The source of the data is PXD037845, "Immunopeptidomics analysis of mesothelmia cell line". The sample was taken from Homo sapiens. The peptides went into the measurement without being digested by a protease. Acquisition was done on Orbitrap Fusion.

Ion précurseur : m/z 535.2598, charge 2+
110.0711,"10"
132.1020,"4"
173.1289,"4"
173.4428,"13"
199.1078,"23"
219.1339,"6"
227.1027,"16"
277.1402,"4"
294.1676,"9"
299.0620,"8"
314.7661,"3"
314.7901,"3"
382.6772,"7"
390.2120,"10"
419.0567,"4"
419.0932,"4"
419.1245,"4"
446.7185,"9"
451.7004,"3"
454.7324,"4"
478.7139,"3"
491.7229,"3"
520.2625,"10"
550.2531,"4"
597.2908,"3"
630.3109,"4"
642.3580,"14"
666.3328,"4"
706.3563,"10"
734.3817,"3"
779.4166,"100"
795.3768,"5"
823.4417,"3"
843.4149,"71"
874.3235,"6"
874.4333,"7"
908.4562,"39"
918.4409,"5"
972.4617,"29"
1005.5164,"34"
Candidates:
1. PEHRPM(ox)SSI (almost certain, 99%)
Modified residues: oxidation on M6 | Chemical formula: C44H72N14O15S | Theoretical neutral mass: 1068.5022 Da | Mass error: +2.6 ppm | Share of listed intensity explained: 68% | Backbone bonds with an ion: 7 of 8 | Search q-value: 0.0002 | Source protein: Endothelial PAS domain-containing protein 1 (EPAS1, Q99814) | Location: 599-607 | Taxon: Homo sapiens | Observed mass: 1068.505 Da | Residues whose order the peaks leave open: P5-M6
Peaks accounted for: H immonium 110.07, y1 132.10, a2 199.11, y2 219.13, b2 227.10, b6(2+) 382.68, b4 520.26, y5 550.25, y6-CH4SO 642.36, y6 706.36, y7-CH4SO 779.42, y7 843.41, y8-CH4SO 908.46, y8 972.46